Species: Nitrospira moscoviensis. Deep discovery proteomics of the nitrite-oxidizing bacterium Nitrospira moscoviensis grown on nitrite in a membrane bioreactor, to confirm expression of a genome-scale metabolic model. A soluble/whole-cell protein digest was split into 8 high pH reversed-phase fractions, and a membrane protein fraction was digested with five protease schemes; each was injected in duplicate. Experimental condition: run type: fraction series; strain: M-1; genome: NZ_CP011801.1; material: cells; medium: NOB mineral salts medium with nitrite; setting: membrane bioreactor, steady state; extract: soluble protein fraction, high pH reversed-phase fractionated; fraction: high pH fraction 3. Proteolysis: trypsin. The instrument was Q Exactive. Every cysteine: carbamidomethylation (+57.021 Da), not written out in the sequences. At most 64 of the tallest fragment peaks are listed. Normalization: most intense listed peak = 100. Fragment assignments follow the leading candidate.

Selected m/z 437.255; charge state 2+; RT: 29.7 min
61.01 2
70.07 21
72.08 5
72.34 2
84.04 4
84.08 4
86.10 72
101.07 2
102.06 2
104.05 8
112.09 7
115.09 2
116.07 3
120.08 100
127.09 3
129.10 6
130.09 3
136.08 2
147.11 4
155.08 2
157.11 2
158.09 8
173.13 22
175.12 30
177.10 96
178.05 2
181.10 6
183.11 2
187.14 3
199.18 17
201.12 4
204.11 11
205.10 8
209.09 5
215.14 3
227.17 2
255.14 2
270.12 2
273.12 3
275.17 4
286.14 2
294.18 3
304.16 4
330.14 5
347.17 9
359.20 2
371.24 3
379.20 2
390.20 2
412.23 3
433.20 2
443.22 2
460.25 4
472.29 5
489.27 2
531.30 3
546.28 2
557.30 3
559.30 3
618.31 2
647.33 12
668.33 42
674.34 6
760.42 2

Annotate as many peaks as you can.
- y1, 175.12
- y2, 304.16
- y3, 433.20
- y4, 546.28
- y5, 647.33
- y6, 760.42
- b2, 227.17
- y1-H2O, 157.11
- y1-NH3, 158.09
- a2, 199.18
- immonium E-H2O, 84.04
- immonium L/I, 86.10
- immonium E, 102.06
- immonium R-NH3, 112.09

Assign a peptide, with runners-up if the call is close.
IITLEER - 99%

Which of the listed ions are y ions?
y1, y2, y3, y4, y5 and y6.